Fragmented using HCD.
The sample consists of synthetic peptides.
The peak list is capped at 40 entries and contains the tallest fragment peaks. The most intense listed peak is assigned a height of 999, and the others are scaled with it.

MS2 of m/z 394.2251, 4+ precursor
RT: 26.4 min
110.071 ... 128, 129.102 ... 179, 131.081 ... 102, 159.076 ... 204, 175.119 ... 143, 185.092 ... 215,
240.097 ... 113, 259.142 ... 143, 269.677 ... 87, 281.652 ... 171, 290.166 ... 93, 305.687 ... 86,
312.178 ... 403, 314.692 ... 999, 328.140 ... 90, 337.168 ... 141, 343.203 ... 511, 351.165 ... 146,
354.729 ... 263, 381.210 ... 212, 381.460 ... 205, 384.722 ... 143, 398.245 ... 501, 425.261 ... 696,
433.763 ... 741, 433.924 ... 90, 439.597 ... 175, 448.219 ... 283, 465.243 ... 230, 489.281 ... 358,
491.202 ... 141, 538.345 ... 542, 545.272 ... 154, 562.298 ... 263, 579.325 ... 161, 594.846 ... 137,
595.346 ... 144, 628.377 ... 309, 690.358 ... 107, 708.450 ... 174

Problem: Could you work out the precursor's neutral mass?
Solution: 1572.871 Da, obtained as 4 × (m/z − 1.00728).

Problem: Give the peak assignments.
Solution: imm(H) 110.071, AS-CO internal 131.081, AS internal 159.076, y1 175.119, b3-NH3++ 185.092, b2-H2O 240.097, y4++ 269.677, b5-H2O++ 281.652, y2 312.178, y6++ 354.729, y7++ 398.245, y3 425.261, y8++ 433.763, y12+++ 439.597, b4-H2O 465.243, y9-NH3++ 489.281, y4 538.345, b5-H2O 562.298, y11++ 594.846, y11++ 13C 595.346, b6-H2O 690.358, y6 708.450

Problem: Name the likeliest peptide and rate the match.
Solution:
1. EQKPPQASGLLLHR - 0.99

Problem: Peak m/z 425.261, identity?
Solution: m/z: 425.261 | Ion: y3 | Description: the last 3 residues (LHR), charge 1+

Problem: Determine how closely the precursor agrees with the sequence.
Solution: The expected m/z is 394.2257, making the error -1.5 ppm.